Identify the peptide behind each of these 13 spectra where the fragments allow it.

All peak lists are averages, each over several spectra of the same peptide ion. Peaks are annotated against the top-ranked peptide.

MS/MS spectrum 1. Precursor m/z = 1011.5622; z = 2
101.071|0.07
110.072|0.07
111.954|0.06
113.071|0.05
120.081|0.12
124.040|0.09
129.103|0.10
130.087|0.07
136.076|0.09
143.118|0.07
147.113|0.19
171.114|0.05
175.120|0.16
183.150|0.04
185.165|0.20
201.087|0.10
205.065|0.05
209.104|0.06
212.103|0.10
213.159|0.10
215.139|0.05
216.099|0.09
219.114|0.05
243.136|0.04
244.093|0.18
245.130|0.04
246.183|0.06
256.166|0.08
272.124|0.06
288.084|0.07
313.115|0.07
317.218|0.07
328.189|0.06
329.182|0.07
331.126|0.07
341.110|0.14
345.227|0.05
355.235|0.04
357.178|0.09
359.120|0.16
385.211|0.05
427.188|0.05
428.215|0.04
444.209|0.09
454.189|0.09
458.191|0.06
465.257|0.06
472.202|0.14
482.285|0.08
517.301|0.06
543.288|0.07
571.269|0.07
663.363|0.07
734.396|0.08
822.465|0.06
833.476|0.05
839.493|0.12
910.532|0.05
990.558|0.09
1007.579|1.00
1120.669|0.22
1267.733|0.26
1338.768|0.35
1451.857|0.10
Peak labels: imm(H) (110.072); imm(F) (120.081); AV-CO internal (143.118); AV internal (171.114); y1 (175.120); a2 (185.165); HA internal (209.104); b2 (213.159); AF internal (219.114); N(deam)GA internal (244.093); PF internal (245.130); AIA internal (256.166); DN(deam)G internal (288.084); b3 (328.189); y3 (345.227); N(deam)GAI internal (357.178); DN(deam)GA internal (359.120); y4-NH3 (465.257); y4 (482.285); b6 (571.269); PAPFLH internal (663.363); y7-NH3 (822.465); y7 (839.493); y8 (910.532); y9-NH3 (990.558); y9 (1007.579); y10 (1120.669); y11 (1267.733); y12 (1338.768); y13 (1451.857)
Ranked matches: {"LVDN(deam)GAIAFIPAPFLHAVR": "99%"}

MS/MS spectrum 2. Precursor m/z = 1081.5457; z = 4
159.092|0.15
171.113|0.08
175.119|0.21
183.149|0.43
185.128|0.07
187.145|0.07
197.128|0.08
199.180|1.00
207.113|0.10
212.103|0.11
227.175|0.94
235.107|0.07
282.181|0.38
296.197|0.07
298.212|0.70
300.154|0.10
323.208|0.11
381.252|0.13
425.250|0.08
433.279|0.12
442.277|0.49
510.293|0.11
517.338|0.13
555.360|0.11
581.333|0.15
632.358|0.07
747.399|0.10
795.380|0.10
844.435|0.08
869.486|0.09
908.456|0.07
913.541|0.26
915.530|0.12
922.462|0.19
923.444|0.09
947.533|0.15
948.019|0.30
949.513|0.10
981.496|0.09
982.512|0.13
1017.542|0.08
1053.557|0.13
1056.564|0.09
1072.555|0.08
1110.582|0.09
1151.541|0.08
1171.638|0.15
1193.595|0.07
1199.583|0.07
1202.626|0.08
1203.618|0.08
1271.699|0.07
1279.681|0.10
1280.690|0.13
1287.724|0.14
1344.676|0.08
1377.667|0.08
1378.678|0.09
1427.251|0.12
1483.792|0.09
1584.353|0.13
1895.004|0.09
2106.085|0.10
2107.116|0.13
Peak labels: imm(W) (159.092); y1 (175.119); y4-NH3 (425.250); y4 (442.277); y5 (555.360); y7 (869.486); y8-NH3 (981.496); y29³⁺ (1072.555); y10 (1202.626); y21-NH3²⁺ (1203.618)
Ranked matches: {"LSYQFEPGADADGVTVHIPLPLLN(deam)QVEESGFEWQIPGLR": "60%"}

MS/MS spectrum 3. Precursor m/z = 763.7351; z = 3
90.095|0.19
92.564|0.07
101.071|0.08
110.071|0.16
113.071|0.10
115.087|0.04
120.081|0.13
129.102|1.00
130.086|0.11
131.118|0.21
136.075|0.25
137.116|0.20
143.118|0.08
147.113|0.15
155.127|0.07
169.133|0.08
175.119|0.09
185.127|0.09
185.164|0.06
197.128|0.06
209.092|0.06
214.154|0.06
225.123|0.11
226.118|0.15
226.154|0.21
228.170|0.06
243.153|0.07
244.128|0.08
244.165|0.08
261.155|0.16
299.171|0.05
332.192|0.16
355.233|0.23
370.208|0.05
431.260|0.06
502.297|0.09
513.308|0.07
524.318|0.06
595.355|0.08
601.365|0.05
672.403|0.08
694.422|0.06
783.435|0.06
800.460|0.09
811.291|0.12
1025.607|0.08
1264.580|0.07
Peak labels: imm(Q) (101.071); y1-H2O (129.102); y1-NH3 (130.086); imm(Y) (136.075); y1 (147.113); a2 (214.154); b2-NH3 (225.123); y2-NH3 (244.128); y2 (261.155); QAV internal (299.171); y3 (332.192); b3 (355.233); QAVA internal (370.208); y4 (431.260); y5 (502.297); y10²⁺ (513.308); PKQAV internal (524.318); PKQAVA internal (595.355); y6 (601.365); y7 (672.403); y8-NH3 (783.435); y8 (800.460); y10 (1025.607); b11 (1264.580)
Ranked matches: {"LQIVKYDDACDPKQAVAVANK": "99%"}

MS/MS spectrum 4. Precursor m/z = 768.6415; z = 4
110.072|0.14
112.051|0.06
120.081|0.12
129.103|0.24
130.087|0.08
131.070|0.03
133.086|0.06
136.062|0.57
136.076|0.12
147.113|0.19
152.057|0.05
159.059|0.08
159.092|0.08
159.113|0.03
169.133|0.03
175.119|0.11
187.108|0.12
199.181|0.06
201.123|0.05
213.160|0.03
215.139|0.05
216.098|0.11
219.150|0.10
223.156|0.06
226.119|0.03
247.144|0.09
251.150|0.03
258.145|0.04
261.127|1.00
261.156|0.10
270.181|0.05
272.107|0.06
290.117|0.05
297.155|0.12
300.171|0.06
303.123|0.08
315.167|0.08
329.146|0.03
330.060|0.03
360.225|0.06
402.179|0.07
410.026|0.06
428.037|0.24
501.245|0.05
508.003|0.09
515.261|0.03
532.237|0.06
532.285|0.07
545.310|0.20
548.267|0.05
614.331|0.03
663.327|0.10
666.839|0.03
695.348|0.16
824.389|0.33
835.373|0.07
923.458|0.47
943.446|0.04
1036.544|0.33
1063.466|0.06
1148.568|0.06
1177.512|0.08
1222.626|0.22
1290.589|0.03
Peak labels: imm(F) (120.081); y1 (175.119); b2 (215.139); y10²⁺ (532.237); y6 (663.327); y8 (835.373); y10 (1063.466); y12 (1177.512); y13 (1290.589)
Ranked matches: {"LTSATKFFIN(deam)PTGRFVIGGPMGDC(cam)GLTGR": "90%"}

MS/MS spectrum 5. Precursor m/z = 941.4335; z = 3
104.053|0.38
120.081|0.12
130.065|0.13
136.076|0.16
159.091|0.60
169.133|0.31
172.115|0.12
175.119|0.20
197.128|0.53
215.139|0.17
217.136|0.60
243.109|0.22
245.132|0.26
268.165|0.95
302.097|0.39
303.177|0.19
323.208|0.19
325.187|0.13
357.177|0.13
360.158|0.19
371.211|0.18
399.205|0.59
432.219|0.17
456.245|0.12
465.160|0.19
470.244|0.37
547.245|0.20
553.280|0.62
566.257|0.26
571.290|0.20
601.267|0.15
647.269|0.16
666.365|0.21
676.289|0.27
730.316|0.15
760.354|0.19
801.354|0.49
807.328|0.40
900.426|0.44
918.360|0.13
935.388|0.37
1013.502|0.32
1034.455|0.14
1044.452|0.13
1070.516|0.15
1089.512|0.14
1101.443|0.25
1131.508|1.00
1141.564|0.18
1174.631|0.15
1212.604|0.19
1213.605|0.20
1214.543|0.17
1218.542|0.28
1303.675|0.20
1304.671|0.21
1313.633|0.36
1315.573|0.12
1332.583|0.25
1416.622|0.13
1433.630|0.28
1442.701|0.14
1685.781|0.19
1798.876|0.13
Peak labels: imm(M) (104.053); imm(W) (159.091); y1 (175.119); a2 (217.136); b2 (245.132); y2 (303.177); PVQ internal (325.187); b3 (360.158); y3 (432.219); y4 (547.245); y9²⁺ (566.257); b6 (647.269); y5 (676.289); b7 (760.354); y6 (807.328); y7-NH3 (918.360); y7 (935.388); y8 (1034.455); b10 (1089.512); y9 (1131.508); y10 (1218.542)
Ranked matches: {"MLDTADLLDTWLTN(deam)SPVQMEDEQR": "99%"}

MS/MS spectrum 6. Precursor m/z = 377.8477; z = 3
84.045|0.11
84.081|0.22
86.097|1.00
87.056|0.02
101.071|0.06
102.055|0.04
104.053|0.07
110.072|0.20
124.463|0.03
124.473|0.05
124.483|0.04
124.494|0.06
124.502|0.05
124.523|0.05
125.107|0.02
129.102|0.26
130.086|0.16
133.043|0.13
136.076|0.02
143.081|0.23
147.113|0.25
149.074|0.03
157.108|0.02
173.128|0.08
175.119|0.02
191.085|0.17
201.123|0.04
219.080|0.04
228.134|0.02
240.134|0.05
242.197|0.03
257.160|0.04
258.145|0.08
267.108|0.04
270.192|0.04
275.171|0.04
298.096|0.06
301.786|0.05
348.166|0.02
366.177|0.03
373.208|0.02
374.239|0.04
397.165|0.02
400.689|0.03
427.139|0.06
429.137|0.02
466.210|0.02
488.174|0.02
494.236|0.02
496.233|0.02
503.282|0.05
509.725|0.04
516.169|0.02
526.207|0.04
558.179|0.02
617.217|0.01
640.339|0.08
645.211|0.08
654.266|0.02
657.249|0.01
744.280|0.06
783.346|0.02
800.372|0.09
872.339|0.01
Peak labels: imm(E-H2O) (84.045); imm(K-NH3) (84.081); imm(L/I) (86.097); imm(Q) (101.071); imm(E) (102.055); imm(M) (104.053); imm(H) (110.072); y1-H2O (129.102); y1-NH3 (130.086); imm(C(cam)) (133.043); y1 (147.113); a2 (173.128); SM-CO internal (191.085); b2 (201.123); SM internal (219.080); VQ internal (228.134); y2-H2O (257.160); y2-NH3 (258.145); HE internal (267.108); y2 (275.171); C(cam)H internal (298.096); HEV-H2O internal (348.166); HEV internal (366.177); y3 (374.239); y6²⁺ (400.689); C(cam)HE internal (427.139); MC(cam)H internal (429.137); y7²⁺ (466.210); HEVQ internal (494.236); y4 (503.282); y8²⁺ (509.725); SMC(cam)H internal (516.169); C(cam)HEV internal (526.207); MC(cam)HE internal (558.179); y5 (640.339); y6-NH3 (783.346); y6 (800.372)
Ranked matches: {"LSMC(cam)HEVQK": "99%"}

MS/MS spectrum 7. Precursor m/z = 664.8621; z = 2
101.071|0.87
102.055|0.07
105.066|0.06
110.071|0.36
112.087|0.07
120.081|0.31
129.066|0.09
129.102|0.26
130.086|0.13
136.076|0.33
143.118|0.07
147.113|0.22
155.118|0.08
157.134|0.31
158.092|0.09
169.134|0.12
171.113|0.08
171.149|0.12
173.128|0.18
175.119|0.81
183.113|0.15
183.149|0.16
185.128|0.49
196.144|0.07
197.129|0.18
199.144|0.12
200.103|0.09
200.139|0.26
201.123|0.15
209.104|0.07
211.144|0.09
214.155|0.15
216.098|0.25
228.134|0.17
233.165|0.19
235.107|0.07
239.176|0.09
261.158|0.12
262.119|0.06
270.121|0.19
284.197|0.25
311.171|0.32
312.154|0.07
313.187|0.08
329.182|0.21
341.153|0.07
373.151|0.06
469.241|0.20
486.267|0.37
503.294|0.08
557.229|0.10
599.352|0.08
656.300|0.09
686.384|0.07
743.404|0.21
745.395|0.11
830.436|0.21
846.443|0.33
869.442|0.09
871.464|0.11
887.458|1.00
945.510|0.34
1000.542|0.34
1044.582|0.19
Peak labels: imm(Q) (101.071); imm(R-NH3) (112.087); y1-NH3 (158.092); a2 (173.128); y1 (175.119); b2-H2O (183.113); b2 (201.123); b3-H2O (311.171); b3-NH3 (312.154); b3 (329.182); y4-NH3 (469.241); y4 (486.267); y5 (599.352); y6 (686.384); y7 (743.404); y8 (830.436); y9-H2O (869.442); y9 (887.458); y10 (1000.542)
Ranked matches: {"LSQIGSGSLPVDR": "99%"}

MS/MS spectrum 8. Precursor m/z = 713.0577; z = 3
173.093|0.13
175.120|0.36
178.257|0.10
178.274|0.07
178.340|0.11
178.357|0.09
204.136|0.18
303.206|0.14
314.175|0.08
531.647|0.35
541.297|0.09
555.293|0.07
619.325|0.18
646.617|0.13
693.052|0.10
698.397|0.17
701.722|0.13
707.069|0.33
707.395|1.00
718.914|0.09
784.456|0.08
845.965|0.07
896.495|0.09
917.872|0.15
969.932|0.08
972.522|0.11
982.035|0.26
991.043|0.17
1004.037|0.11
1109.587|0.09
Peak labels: y1 (175.120); b10²⁺ (555.293); b11²⁺ (619.325); prec-NH3³⁺ (707.395); y12²⁺ (718.914); y6-NH3 (784.456); y14-NH3²⁺ (845.965); y15-NH3²⁺ (896.495); b9 (972.522); b17²⁺ (982.035); y17-NH3²⁺ (1004.037); b10 (1109.587)
Ranked matches: {"LSQTDRLSAHQVQQTLRR": "90%"}

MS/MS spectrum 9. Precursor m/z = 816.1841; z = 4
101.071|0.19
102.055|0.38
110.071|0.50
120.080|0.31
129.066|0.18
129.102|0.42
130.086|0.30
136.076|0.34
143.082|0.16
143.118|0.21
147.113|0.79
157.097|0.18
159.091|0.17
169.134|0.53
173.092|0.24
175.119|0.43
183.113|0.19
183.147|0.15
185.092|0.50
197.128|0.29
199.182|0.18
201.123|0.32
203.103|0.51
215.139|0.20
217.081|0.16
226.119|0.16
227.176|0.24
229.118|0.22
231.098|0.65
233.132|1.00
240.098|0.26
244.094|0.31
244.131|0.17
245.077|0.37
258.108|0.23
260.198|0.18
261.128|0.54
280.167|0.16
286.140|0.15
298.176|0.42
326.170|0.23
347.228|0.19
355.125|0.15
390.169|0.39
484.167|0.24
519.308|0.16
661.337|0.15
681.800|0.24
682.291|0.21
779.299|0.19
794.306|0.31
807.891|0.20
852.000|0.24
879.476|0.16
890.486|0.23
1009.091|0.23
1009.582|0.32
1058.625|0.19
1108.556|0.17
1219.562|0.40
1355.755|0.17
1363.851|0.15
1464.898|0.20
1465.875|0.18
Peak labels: imm(Q) (101.071); imm(E) (102.055); imm(H) (110.071); y1-H2O (129.102); y1-NH3 (130.086); y1 (147.113); b2-CH4SO (197.128); VSG-H2O internal (226.119); a2 (233.132); VSG internal (244.131); y2 (260.198); b2 (261.128); DGL internal (286.140); b3-CH4SO (326.170); b3 (390.169); y15²⁺ (852.000); y19²⁺ (1009.091); y19²⁺ iso1 (1009.582); y20²⁺ (1058.625); y12 (1363.851); y13 (1464.898)
Ranked matches: {"M(ox)LEQDEVDGLVSGAVHTTANTIRPPLQLIK": "90%"}

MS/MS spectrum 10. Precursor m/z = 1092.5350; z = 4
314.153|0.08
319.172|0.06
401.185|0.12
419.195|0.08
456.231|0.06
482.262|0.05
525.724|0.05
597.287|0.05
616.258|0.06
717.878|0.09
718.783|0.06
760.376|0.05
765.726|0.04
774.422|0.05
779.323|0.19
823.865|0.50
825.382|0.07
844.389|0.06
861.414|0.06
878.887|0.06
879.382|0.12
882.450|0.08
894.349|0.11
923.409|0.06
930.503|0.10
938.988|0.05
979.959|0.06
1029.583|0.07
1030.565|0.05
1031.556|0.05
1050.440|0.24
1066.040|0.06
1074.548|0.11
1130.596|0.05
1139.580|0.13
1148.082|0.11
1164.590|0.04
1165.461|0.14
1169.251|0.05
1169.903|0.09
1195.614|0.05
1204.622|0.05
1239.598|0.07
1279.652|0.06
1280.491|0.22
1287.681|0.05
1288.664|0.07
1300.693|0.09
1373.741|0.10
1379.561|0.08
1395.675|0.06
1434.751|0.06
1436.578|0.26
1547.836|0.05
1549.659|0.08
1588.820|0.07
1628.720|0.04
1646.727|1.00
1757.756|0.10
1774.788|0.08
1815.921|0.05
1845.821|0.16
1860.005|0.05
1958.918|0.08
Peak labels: b3-H2O (314.153); y3 (319.172); b4-H2O (401.185); b4 (419.195); y4 (456.231); PLGVD internal (482.262); y9²⁺ (525.724); PLGVDD internal (597.287); y5 (616.258); y13²⁺ (718.783); b7 (760.376); y6 (779.323); y15²⁺ (823.865); b8-NH3 (844.389); b8 (861.414); y16-H2O²⁺ (878.887); y16-NH3²⁺ (879.382); y7 (894.349); y17²⁺ (923.409); y18²⁺ (979.959); y9 (1050.440); b21-H2O²⁺ (1066.040); b22-H2O²⁺ (1139.580); y10 (1165.461); b12-NH3 (1239.598); y11 (1280.491); y12 (1379.561); y26²⁺ (1395.675); y13 (1436.578); y14 (1549.659); y15-H2O (1628.720); y15 (1646.727); y16-NH3 (1757.756); y16 (1774.788); y17 (1845.821); y18 (1958.918)
Ranked matches: {"LSMSLNNTPLQGAHIN(deam)VVSGNFIIAQPLGVDDGVDYC(cam)HSGR": "50%", "LSMSLNNTPLQGAHINVVSGN(deam)FIIAQPLGVDDGVDYC(cam)HSGR": "45%"}

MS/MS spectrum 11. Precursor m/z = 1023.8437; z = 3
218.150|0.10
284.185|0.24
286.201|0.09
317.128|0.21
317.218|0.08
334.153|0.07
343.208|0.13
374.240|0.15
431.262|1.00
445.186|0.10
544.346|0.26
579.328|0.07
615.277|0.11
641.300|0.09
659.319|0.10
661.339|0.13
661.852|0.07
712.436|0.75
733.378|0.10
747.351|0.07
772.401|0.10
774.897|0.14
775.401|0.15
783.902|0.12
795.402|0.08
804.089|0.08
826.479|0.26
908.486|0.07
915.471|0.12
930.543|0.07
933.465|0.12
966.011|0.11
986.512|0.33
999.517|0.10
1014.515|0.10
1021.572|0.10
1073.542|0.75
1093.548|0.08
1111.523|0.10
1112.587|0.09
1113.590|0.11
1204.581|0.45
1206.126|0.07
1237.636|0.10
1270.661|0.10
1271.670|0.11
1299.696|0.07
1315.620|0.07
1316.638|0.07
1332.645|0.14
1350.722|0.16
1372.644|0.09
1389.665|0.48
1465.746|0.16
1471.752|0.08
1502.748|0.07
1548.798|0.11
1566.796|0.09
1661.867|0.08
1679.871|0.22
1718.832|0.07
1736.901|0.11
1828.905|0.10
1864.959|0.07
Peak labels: b3 (317.128); y3 (317.218); y4 (374.240); y5 (431.262); b4 (445.186); y6 (544.346); b6 (659.319); y8 (712.436); b7 (772.401); y9 (826.479); y11 (1073.542); y12 (1204.581); y13-NH3 (1315.620); y13-NH3 iso1 (1316.638); y13 (1332.645); y14-NH3 (1372.644); y14 (1389.665); y15 (1502.748); y17 (1718.832)
Ranked matches: {"MGQQTLLLTHN(deam)IDTLGQMSC(cam)NPAIGGIGK": "65%", "MGQQTLLLTHNIDTLGQ(deam)MSC(cam)NPAIGGIGK": "35%"}

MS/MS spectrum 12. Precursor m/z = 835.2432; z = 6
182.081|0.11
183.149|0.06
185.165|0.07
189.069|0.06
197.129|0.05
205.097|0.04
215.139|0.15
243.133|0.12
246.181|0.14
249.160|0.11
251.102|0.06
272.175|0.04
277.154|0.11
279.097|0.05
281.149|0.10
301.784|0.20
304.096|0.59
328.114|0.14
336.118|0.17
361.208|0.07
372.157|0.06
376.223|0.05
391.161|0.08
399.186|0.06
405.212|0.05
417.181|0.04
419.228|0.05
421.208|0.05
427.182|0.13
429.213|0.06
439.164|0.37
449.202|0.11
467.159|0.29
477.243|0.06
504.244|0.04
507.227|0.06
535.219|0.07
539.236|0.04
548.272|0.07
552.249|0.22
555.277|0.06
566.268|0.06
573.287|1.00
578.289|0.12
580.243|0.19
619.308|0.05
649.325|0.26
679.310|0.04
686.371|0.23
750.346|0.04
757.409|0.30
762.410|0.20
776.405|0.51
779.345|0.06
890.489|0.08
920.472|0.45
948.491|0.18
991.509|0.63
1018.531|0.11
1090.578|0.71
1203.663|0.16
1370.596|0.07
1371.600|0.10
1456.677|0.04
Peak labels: a2 (183.149); FG internal (205.097); y2 (246.181); YI-CO internal (249.160); DY-CO internal (251.102); YI internal (277.154); DY internal (279.097); PDD internal (328.114); GDY internal (336.118); y3 (361.208); YIV internal (376.223); VAYA internal (405.212); ATPM(ox) internal (417.181); AYAL internal (419.228); PDDV internal (427.182); N(deam)GKQ internal (429.213); GDYI internal (449.202); GKQY internal (477.243); y5-H2O (555.277); y5 (573.287); b7-NH3 (578.289); y6 (686.371); y7 (757.409); y8 (920.472); y9 (991.509); y10 (1090.578); y11 (1203.663)
Ranked matches: {"LPAGGQATPM(ox)TYEVN(deam)GKQYVVISAGGHGSFGTKM(ox)GDYIVAYALPDDVK": "60%"}

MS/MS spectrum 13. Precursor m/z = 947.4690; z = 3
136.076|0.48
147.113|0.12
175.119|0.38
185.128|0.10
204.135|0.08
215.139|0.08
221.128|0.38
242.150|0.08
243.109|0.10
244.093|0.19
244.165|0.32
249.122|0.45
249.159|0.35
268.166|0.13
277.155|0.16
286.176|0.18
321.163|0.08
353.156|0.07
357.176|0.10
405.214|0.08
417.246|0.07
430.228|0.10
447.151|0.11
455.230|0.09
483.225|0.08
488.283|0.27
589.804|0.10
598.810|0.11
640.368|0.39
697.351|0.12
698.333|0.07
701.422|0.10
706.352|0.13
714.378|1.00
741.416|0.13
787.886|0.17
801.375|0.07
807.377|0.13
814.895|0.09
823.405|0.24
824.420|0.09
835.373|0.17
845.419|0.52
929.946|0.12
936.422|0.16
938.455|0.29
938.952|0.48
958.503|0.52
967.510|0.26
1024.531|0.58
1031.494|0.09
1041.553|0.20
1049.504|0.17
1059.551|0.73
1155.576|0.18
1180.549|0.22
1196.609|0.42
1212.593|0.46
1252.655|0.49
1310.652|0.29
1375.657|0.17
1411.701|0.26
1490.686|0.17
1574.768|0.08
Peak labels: imm(Y) (136.076); y1 (147.113); y2 (244.165); PLG internal (268.166); b5-NH3²⁺ (277.155); LQD internal (357.176); YLQ internal (405.214); y4 (430.228); y6 (640.368); y7 (741.416); y17-H2O²⁺ (938.952); y9 (967.510); y10 (1024.531); y11 (1155.576); y12 (1212.593); y13 (1375.657); y14 (1490.686)
Ranked matches: {"LVNKN(deam)GYRYLQDYGMGPETPLGEPK": "75%", "LVN(deam)KNGYRYLQDYGMGPETPLGEPK": "15%"}

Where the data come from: The biological source of the sample is Escherichia coli. For these spectra the fragmentation method was HCD.